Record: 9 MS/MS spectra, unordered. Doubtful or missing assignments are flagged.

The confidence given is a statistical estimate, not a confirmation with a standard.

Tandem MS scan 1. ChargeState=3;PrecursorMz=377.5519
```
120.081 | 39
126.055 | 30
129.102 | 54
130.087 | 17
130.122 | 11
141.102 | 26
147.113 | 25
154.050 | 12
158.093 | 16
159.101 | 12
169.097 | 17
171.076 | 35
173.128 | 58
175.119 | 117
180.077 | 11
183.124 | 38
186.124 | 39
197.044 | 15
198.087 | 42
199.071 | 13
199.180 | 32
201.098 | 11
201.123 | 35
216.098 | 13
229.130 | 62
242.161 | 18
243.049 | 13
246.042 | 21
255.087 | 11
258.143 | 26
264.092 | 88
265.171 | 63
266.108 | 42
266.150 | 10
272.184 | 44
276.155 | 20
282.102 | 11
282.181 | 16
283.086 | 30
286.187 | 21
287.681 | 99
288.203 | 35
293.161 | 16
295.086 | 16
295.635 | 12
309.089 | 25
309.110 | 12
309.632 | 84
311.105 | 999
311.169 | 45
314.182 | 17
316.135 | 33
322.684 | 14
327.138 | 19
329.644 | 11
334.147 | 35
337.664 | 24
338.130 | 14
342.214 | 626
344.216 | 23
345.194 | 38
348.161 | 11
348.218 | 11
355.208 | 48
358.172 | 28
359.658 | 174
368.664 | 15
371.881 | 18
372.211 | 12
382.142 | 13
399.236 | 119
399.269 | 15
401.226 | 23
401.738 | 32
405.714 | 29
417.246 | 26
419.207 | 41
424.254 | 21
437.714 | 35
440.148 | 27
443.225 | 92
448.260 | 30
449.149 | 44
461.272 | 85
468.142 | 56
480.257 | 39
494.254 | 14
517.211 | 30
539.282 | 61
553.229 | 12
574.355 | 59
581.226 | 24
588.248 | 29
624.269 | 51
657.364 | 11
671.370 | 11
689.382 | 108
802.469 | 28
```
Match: QSIIDLK[Carbamidomethyl]EK
Est. probability: 75%
Measured neutral mass: 1129.634 Da
What each peak is:
129.10 y1-18
130.09 y1-17
147.11 y1
198.09 b2-18
199.07 b2-17
216.10 b2
258.14 y2-18
276.16 y2
287.68 y4^2
311.17 b3-18
345.19 y5^2
401.74 y6^2
424.25 b4-18
461.27 y3
539.28 b5-18
574.36 y4
671.37 y5-18
689.38 y5
802.47 y6

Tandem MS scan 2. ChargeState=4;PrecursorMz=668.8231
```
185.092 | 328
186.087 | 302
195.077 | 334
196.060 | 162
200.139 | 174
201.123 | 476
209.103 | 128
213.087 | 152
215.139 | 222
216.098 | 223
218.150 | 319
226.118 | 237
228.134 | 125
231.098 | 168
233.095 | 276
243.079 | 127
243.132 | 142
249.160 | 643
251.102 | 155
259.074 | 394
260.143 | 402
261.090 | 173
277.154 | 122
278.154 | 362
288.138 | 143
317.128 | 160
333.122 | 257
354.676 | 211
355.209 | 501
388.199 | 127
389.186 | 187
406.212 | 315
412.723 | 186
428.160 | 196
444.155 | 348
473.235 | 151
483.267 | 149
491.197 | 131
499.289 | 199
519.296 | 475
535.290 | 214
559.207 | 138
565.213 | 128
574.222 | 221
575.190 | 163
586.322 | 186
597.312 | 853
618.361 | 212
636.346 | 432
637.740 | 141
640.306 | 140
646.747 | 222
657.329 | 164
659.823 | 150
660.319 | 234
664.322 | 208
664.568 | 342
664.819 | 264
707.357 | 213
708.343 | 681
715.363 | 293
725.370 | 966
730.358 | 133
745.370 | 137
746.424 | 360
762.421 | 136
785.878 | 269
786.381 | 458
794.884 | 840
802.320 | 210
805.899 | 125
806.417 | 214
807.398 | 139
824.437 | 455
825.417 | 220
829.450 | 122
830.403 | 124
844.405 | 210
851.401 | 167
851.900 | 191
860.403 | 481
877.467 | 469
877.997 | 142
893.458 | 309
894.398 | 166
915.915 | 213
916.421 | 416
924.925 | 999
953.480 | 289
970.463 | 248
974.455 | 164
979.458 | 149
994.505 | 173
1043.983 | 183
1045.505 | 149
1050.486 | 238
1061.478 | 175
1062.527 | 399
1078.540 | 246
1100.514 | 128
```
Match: KNTELEEW[Dioxidation]LRQEMEVQNQHAK
Est. probability: 85%
Molecular formula: C112H178N34O40S
Protein's organism: Homo sapiens
Measured neutral mass: 2671.263 Da
What each peak is:
200.14 y2-18
201.12 y2-17
209.10 int. HA
213.09 int. TE-18
215.14 int. EL-28
216.10 int. NT
218.15 y2
226.12 b2-17
228.13 int. VQ
231.10 int. TE
233.10 int. EM-28
243.08 int. EM-18
243.13 int. EL
261.09 int. EM
354.68 y6-17^2
355.21 y3
412.72 y7^2
473.24 b4
483.27 y4
586.32 b5
597.31 y5
657.33 b10-18^2
664.32 parent-18^4
664.57 parent-17^4
664.82 parent-17^4 iso1
708.34 y6-17
715.36 b6
725.37 y6
730.36 b11^2
785.88 b12-18^2
786.38 b12-18^2 iso1
794.88 b12^2
805.90 y13^2
824.44 y7
844.41 b7
851.40 b13-18^2
851.90 b13-18^2 iso1
860.40 b13^2
915.92 b14-18^2
916.42 b14-17^2
924.93 b14^2
953.48 y8
970.46 y15-18^2
974.46 b15^2
979.46 y15^2
1043.98 y16^2

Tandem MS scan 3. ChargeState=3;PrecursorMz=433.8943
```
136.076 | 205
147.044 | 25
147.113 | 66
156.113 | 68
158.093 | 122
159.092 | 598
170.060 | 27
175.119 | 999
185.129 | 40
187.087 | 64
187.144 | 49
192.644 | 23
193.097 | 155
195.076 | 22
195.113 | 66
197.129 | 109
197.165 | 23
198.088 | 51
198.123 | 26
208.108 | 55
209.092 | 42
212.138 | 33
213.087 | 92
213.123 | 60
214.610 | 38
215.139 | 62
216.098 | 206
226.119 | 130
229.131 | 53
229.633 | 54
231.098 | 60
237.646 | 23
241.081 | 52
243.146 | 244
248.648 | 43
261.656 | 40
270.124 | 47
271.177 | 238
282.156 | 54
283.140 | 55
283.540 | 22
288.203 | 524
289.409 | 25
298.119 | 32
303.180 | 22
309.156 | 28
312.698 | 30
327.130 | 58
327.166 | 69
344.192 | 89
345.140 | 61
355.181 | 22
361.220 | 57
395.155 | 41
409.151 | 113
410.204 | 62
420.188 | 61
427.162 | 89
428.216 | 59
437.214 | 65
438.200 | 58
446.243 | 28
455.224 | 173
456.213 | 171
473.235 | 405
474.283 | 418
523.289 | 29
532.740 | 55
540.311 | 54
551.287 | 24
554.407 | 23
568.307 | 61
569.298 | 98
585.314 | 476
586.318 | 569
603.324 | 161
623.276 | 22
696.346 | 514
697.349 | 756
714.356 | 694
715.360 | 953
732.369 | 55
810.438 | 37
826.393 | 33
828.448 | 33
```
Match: KNTELE[Dehydrated]EWLR
Est. probability: 65%
Next best: KNTELEE[Dehydrated]WLR (25%)
Protein's organism: Homo sapiens
Measured neutral mass: 1298.661 Da
What each peak is, taking the likeliest candidate:
158.09 y1-17
159.09 immonium W
175.12 y1
198.09 int. NT-18
213.09 int. E[Dehydrated]E-28
216.10 int. NT
226.12 b2-17
229.13 y3-17^2
231.10 int. TE
237.65 y3^2
241.08 int. E[Dehydrated]E
243.15 b2
271.18 y2-17
288.20 y2
327.13 int. NTE-18
327.17 b3-17
344.19 b3
345.14 int. NTE
409.15 int. E[Dehydrated]EW-18
427.16 int. E[Dehydrated]EW
428.22 parent-17^3
455.22 b4-18
456.21 b4-17
473.24 b4
474.28 y3
568.31 b5-18
569.30 b5-17
585.31 y4-18
586.32 b5
603.32 y4
696.35 y5-18
697.35 b6
714.36 y5
826.39 b7

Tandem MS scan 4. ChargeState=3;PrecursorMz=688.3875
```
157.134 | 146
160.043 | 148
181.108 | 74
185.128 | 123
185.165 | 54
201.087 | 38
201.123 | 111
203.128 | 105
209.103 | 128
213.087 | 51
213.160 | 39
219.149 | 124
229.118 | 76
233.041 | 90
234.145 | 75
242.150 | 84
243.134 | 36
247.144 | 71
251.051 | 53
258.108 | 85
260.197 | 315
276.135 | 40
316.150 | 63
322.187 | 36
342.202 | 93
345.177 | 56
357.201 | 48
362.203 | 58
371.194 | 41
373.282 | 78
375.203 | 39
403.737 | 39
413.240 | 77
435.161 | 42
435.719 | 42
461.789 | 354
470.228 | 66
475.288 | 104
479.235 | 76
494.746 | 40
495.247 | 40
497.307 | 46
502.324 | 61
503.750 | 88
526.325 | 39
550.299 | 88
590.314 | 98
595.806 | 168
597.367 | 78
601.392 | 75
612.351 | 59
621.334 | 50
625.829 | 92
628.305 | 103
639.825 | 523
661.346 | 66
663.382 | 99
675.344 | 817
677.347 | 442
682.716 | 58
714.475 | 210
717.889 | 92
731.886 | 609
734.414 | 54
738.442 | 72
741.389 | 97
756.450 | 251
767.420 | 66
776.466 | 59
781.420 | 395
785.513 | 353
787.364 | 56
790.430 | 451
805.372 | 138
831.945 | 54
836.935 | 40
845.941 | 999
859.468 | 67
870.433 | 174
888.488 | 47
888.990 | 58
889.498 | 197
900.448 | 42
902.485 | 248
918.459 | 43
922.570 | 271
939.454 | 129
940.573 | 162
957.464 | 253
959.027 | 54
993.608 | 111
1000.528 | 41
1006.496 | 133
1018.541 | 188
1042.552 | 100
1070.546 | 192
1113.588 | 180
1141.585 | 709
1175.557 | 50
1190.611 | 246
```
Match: LDRENIESLAHALVEIIK
Est. probability: 99%
Molecular formula: C91H155N25O29
Protein's organism: Homo sapiens
Measured neutral mass: 2062.141 Da
What each peak is:
157.13 int. LA-28
181.11 int. AH-28
185.13 int. LA
185.17 int. LV-28
201.12 a2
209.10 int. AH
213.16 int. LV
229.12 b2
243.13 int. IE
260.20 y2
322.19 int. LAH
342.20 int. LVE
371.19 b6^2
373.28 y3
413.24 int. ALVE
435.72 b7^2
461.79 y8^2
470.23 b8-18^2
479.24 b8^2
497.31 y9^2
502.32 y4
597.37 y11^2
601.39 y5
612.35 y16^3
628.31 b5
639.83 b11^2
675.34 b12^2
682.72 parent-17^3
714.48 y6
731.89 b13^2
741.39 b6
781.42 b14^2
785.51 y7
836.94 b15-18^2
845.94 b15^2
870.43 b7
902.49 b16^2
922.57 y8
939.45 b8-18
957.46 b8
959.03 b17^2
993.61 y9
1042.55 a9
1070.55 b9
1113.59 a10
1141.59 b10

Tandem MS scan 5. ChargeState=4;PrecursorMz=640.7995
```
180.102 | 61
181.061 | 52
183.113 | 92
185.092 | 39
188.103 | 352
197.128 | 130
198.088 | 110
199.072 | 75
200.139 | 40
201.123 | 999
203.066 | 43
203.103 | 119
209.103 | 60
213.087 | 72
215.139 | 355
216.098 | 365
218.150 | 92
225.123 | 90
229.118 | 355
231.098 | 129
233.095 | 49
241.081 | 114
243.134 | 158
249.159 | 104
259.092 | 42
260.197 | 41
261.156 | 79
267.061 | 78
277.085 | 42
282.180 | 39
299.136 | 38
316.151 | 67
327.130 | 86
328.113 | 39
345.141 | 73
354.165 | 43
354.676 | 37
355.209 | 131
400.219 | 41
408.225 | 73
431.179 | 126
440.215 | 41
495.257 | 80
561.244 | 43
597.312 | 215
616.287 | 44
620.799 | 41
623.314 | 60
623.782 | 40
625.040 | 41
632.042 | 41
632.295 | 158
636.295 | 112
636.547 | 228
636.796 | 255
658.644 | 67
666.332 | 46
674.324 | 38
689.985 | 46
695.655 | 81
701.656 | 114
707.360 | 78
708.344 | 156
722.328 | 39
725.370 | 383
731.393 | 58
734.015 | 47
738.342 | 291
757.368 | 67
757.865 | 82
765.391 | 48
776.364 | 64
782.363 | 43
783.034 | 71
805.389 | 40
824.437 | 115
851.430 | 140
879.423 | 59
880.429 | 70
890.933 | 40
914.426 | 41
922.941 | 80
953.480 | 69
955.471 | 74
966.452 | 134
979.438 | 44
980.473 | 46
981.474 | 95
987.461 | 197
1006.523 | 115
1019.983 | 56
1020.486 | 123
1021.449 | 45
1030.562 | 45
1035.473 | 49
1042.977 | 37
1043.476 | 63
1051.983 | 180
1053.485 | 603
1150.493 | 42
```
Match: NTELEEW[Dioxidation]LRQEM[Oxidation]EVQNQHAK
Est. probability: 85%
Molecular formula: C106H166N32O40S
Protein's organism: Homo sapiens
Measured neutral mass: 2559.169 Da
What each peak is:
188.10 a2
198.09 b2-18
199.07 b2-17
200.14 y2-18
201.12 y2-17
203.10 int. TE-28
209.10 int. HA
213.09 int. TE-18
215.14 int. EL-28
216.10 b2
218.15 y2
225.12 int. EL-18
229.12 int. EV
231.10 int. TE
241.08 int. EE-18
243.13 int. EL
259.09 int. EE
277.09 int. EM[Oxidation]
327.13 b3-18
328.11 b3-17
345.14 b3
354.68 y6-17^2
355.21 y3
440.22 b4-18
561.24 int. RQEM[Oxidation]
597.31 y5
636.30 parent-18^4
636.55 parent-17^4
636.80 parent-17^4 iso1
658.64 y15^3
701.66 y16^3
708.34 y6-17
722.33 b11-17^2
725.37 y6
757.37 y12^2
757.87 y12^2 iso1
782.36 y18^3
805.39 y13-17^2
824.44 y7
914.43 y14-17^2
922.94 y14^2
953.48 y8
987.46 y15^2
1019.98 y16-64^2
1020.49 y16-64^2 iso1
1042.98 y16-18^2
1043.48 y16-17^2
1051.98 y16^2

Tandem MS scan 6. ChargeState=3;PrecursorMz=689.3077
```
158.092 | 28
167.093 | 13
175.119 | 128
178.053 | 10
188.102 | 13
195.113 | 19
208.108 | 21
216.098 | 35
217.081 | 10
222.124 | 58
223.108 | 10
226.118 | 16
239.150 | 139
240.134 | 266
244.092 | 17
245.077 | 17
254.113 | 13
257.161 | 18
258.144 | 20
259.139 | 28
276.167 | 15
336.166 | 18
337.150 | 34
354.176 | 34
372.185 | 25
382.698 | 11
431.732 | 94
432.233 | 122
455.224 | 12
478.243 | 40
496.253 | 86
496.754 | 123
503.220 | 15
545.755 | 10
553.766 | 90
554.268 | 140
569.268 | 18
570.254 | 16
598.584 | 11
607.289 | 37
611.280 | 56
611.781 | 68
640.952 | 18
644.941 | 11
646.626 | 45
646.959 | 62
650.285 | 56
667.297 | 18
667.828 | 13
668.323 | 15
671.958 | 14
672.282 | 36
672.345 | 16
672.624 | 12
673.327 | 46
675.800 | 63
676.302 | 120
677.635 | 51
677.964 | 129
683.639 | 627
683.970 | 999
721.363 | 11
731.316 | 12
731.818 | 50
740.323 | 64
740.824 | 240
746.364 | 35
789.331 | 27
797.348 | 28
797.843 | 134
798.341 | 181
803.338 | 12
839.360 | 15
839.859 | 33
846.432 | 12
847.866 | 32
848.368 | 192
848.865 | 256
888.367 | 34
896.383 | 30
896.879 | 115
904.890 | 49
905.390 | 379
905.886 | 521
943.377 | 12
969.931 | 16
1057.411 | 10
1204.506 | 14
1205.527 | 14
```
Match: QKN[Deamidated]TNEEDDEVREAMTR
Est. probability: 50%
Next best: QKNTN[Deamidated]EEDDEVREAMTR (30%); Q[Deamidated]KNTNEEDDEVREAMTR (15%)
Protein's organism: Homo sapiens
Measured neutral mass: 2064.901 Da
What each peak is, taking the likeliest candidate:
158.09 y1-17
175.12 y1
239.15 b2-18
240.13 b2-17
257.16 b2
259.14 y2-17
276.17 y2
354.18 b3-18
372.19 b3
431.73 y7^2
455.22 b4-18
478.24 y4
496.25 y8^2
553.77 y9^2
569.27 b5-18
570.25 b5-17
607.29 y5
611.28 y10^2
611.78 y10^2 iso1
675.80 y11^2
683.64 parent-17^3
683.97 parent-17^3 iso1
731.32 y12-18^2
740.32 y12^2
746.36 y6-17
797.35 y13^2
839.36 y14-17^2
847.87 y14^2
896.38 y15-18^2
905.39 y15^2
905.89 y15^2 iso1
1057.41 b9-18

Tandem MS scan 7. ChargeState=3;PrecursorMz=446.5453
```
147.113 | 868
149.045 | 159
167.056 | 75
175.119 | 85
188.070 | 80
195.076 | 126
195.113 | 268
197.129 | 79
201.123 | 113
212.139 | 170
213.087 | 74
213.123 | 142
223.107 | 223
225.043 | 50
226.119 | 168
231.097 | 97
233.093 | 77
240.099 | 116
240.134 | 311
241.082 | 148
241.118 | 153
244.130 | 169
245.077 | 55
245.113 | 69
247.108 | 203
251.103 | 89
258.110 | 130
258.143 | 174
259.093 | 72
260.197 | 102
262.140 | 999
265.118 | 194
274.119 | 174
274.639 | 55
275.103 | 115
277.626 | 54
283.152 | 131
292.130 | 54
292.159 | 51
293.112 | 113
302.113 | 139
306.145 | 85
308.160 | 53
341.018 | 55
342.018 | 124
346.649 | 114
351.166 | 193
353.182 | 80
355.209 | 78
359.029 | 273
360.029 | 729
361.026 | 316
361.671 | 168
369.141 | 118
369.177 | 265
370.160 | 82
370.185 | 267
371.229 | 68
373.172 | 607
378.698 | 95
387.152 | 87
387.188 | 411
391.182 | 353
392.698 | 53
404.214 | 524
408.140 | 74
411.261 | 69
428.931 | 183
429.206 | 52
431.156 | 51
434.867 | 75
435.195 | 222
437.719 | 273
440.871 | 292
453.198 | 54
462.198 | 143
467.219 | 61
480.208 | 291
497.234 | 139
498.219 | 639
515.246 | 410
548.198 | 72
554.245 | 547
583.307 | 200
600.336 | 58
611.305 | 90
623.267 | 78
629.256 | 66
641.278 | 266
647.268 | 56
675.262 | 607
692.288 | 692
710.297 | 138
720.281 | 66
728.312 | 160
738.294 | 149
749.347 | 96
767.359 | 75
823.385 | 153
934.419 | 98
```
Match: KEEQLS[Dehydrated]SYEDK
Est. probability: 85%
Molecular formula: C57H88N14O23
Protein's organism: Homo sapiens
Measured neutral mass: 1336.614 Da
What each peak is:
147.11 y1
223.11 int. SY-28
231.10 int. EE-28
233.09 int. SY-18
240.10 int. EQ-18
240.13 b2-18
241.08 int. EE-18
241.12 b2-17
244.13 y2-18
245.08 int. ED
245.11 y2-17
251.10 int. SY
258.11 int. EQ
258.14 b2
259.09 int. EE
262.14 y2
265.12 int. YE-28
275.10 int. YE-18
277.63 y4^2
293.11 int. YE
346.65 y6-18^2
369.14 int. EEQ-18
369.18 b3-18
370.16 b3-17
373.17 y3-18
387.15 int. EEQ
387.19 b3
391.18 y3
392.70 b7^2
408.14 int. YED
440.87 parent-17^3
467.22 y8-18^2
497.23 b4-18
498.22 b4-17
515.25 b4
554.25 y4
611.31 b5-17
623.27 y5-18
641.28 y5
692.29 y6-18
710.30 y6
767.36 b7-17
823.39 y7
934.42 y8-17

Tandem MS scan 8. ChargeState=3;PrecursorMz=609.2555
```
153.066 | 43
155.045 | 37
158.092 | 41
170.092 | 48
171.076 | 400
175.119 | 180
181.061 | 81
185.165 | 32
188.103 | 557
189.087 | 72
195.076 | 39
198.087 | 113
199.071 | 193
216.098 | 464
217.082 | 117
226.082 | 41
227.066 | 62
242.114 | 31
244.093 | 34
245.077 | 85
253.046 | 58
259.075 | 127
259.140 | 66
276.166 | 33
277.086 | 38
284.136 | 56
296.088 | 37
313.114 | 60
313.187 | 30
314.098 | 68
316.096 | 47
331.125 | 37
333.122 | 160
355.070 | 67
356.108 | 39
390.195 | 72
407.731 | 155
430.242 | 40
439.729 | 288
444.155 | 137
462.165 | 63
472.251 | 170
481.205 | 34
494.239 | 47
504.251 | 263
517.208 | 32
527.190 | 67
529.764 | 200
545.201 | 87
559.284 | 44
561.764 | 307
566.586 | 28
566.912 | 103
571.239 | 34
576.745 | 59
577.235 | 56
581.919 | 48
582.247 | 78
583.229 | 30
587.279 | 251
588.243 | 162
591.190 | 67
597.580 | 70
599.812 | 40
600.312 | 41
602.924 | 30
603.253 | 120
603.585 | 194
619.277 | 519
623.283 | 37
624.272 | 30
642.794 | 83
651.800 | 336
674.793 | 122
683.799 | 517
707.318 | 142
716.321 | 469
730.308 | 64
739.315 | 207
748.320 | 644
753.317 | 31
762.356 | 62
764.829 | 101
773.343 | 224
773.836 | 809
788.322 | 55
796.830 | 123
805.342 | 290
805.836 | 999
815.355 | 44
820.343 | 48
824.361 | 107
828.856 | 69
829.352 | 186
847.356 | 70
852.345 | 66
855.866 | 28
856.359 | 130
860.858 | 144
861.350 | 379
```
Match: NTN[Deamidated]EEDDEVREAM[Oxidation]TR
Est. probability: 90%
Next best: N[Deamidated]TNEEDDEVREAM[Oxidation]TR (10%)
Molecular formula: C69H112N22O34S
Protein's organism: Homo sapiens
Measured neutral mass: 1824.745 Da
What each peak is, taking the likeliest candidate:
158.09 y1-17
175.12 y1
188.10 a2
189.09 int. TN[Deamidated]-28
198.09 b2-18
199.07 b2-17
216.10 b2
217.08 int. TN[Deamidated]
227.07 int. N[Deamidated]E-18
245.08 int. N[Deamidated]E
259.14 y2-17
276.17 y2
313.11 b3-18
314.10 b3-17
331.13 b3
390.20 y6^2
407.73 y7-64^2
430.24 y4-64
439.73 y7^2
472.25 y8-64^2
494.24 y4
504.25 y8^2
529.76 y9-64^2
559.28 y5-64
561.76 y9^2
571.24 y14^3
587.28 y10-64^2
603.25 parent-18^3
603.59 parent-17^3
619.28 y10^2
623.28 y5
651.80 y11-64^2
674.79 y11-18^2
683.80 y11^2
716.32 y12-64^2
739.32 y12-18^2
748.32 y12^2
762.36 y6-17
773.84 y13-64^2
796.83 y13-18^2
805.84 y13^2
824.36 y14-64^2
847.36 y14-18^2
856.36 y14^2

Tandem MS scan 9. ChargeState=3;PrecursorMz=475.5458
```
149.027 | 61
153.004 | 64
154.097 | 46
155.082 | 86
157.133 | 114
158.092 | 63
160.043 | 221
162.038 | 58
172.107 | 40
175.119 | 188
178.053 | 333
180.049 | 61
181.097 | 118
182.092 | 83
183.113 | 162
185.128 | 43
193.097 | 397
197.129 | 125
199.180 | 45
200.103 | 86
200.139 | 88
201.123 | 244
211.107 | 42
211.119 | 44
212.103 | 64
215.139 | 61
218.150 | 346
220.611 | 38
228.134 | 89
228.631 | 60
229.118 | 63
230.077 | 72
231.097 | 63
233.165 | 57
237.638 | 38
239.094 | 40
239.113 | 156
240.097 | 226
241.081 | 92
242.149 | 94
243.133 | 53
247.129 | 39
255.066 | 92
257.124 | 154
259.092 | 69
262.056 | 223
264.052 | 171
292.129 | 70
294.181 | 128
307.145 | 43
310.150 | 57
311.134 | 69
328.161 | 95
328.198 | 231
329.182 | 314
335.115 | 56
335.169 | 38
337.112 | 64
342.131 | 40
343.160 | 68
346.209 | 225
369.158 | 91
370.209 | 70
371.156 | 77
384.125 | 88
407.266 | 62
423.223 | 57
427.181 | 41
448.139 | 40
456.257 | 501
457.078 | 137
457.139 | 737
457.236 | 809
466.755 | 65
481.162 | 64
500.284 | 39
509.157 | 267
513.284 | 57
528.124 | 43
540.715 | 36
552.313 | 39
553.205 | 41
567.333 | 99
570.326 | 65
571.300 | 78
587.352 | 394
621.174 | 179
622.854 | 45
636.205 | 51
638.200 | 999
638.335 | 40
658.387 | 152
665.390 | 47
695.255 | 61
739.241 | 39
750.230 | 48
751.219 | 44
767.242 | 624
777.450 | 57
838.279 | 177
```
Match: LNDLEEALQQAK plus an iron(III) ion in place of three protons (+52.911 Da), site not determined
Est. probability: 90%
Protein's organism: Homo sapiens
Measured neutral mass: 1423.616 Da
What each peak is:
200.14 a2
201.12 y2-17
211.11 b2-17
218.15 y2
228.13 b2
237.64 y4^2
294.18 y5^2
328.16 int. QQA
328.20 y3-18
329.18 y3-17
346.21 y3
370.21 int. LQQ
456.26 y4-18
457.24 y4-17
481.16 a4
509.16 b4
570.33 y5-17
587.35 y5
621.17 b5-17
638.20 b5
658.39 y6
767.24 b6
838.28 b7

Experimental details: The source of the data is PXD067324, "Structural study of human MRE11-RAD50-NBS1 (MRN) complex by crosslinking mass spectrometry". The specimen is from Homo sapiens. The protein sample was treated with trypsin for digestion. The data come from Orbitrap Exploris 480. Note that fragments of known charge are reported as if singly charged.